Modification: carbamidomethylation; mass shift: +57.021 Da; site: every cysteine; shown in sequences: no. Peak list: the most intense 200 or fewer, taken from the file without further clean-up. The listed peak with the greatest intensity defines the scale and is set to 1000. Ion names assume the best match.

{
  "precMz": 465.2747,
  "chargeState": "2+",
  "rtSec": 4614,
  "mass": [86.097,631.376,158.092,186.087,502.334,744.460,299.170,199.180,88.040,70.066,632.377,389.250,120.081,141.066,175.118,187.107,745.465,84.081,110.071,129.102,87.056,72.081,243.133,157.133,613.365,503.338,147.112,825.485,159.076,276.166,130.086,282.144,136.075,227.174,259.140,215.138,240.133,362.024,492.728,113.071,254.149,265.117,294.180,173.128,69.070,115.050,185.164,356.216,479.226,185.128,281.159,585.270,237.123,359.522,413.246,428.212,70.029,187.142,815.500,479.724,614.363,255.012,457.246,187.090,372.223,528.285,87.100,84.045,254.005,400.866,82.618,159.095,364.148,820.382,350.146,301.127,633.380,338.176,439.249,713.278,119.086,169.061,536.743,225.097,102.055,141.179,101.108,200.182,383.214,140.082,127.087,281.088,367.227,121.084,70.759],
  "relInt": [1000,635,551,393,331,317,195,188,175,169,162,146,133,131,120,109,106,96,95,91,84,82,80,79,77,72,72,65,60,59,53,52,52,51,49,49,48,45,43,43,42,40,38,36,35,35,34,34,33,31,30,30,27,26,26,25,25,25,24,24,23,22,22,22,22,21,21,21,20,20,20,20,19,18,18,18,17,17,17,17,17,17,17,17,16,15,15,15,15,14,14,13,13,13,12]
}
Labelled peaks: y1 (175.118), y2 (276.166), y3 (389.250), y4 (502.334), y5 (631.376), y6 (744.460), y7 (815.500), b2 (186.087), b3 (299.170), b4 (428.212), y2-NH3 (259.140), y3-NH3 (372.223), y5-H2O (613.365), b2-NH3 (169.061), b3-H2O (281.159), b3-NH3 (282.144), a1 (87.056), a2 (158.092), AI-CO internal (157.133), AI internal (185.128), LT-CO internal (187.142), LL-CO internal (199.180), LT internal (215.138), LL internal (227.174), IE internal (243.133), IEL internal (356.216), immonium E-H2O (84.045), immonium L/I (86.097), immonium E (102.055), immonium L/I isotope (87.100), a2 isotope (159.095), b2 isotope (187.090), LL-CO internal isotope (200.182), y4 isotope (503.338), y5-H2O isotope (614.363), y5 isotope (632.377), y5 2nd isotope (633.380), y6 isotope (745.465)
Assignment: NAIELLTR
Estimated confidence: 0.99
Elemental formula: C40H72N12O13; Mass error: +0.7 ppm; Matched intensity: 68%; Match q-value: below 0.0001; Residues whose order the peaks leave open: none

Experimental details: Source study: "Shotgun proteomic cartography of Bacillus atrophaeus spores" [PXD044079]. Sample origin: Bacillus atrophaeus ATCC 9372. Proteins were subjected to digestion with trypsin. Measurements were performed with Q Exactive HF as the instrument.